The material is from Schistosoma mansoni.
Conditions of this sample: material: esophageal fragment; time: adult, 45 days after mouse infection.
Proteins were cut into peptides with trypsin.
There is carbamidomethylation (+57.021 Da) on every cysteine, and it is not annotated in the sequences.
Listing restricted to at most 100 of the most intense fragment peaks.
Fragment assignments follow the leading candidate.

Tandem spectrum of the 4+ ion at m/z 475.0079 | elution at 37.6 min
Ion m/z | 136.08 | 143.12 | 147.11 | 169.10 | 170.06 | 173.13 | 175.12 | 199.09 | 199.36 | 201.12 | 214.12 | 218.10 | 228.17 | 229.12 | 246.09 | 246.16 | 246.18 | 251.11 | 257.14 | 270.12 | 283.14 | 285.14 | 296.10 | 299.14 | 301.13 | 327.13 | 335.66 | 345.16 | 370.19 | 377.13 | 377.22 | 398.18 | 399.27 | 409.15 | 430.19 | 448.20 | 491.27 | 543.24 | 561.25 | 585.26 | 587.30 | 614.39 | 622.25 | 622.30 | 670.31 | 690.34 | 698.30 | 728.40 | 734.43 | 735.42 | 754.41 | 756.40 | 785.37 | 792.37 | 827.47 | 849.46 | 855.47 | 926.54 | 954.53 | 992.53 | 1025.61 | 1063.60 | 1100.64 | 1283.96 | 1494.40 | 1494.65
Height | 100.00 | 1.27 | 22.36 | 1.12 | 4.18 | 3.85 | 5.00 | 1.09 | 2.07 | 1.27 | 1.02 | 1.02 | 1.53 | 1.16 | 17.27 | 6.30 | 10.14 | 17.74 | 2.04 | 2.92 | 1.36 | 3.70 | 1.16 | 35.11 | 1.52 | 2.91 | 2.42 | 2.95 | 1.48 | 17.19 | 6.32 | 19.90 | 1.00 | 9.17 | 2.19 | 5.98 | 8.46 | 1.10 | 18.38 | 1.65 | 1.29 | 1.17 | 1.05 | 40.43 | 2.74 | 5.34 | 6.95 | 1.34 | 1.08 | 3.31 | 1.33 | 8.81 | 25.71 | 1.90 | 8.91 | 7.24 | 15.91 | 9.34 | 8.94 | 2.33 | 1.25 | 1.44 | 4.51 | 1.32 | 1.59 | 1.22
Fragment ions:
m/z 136.08: Imm-Y
m/z 147.11: y_1
m/z 173.13: y_3++
m/z 201.12: internal VT
m/z 228.17: y_2-H2O
m/z 246.18: y_2
m/z 251.11: b_2
m/z 257.14: internal HF-CO
m/z 285.14: internal HF
m/z 301.13: internal YH
m/z 370.19: a_3
m/z 398.18: b_3
m/z 448.20: internal HFY
m/z 543.24: b_4-H2O
m/z 561.25: b_4
m/z 585.26: internal HFYH
m/z 614.39: y_6
m/z 670.31: a_5
m/z 698.30: b_5
m/z 1100.64: y_10
Interpretation: (+42.01)-AHFYHVTTQRPTAVVK, probability 99%
Modified residues: acetylation on the N-terminus | Theoretical neutral mass: 1896.0006 Da | Explained intensity: 44% | Species: Schistosoma mansoni
Likely co-fragmented peptide: YYMNMVK (2+, m/z 474.72): b_2 327.13, y_3 377.22, y_4 491.27, y_5 622.30, y_6 785.37